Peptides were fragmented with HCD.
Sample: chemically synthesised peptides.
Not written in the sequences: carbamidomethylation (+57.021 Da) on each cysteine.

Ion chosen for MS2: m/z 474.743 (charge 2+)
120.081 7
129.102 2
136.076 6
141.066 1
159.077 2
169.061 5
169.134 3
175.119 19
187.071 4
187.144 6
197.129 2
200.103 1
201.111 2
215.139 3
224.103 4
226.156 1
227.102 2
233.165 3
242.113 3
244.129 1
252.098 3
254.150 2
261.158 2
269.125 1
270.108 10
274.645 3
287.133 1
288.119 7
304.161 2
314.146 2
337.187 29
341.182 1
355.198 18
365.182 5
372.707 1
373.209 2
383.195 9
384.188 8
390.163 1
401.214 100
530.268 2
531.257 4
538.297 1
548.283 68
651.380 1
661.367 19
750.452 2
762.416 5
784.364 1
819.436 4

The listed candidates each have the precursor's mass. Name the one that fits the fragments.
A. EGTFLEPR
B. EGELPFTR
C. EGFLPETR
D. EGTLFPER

D - EGTLFPER.

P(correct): 99%
Peak annotations: 401.21 y3; 548.28 y4; 661.37 y5; 175.12 y1; 270.11 b3-H2O; 383.20 b4-H2O; 384.19 y3-NH3; 288.12 b3; 120.08 F immonium; 187.14 TL-CO internal; 762.42 y6; 169.06 b2-H2O; 819.44 y7; 187.07 b2; 531.26 y4-NH3; 274.65 y4²⁺; 233.17 LF-CO internal; 215.14 TL internal; 304.16 y2; 261.16 LF internal; 227.10 PE internal; 159.08 a2; 530.27 y4-H2O; 197.13 TL-H2O internal; 372.71 y6-H2O²⁺; 287.13 y2-NH3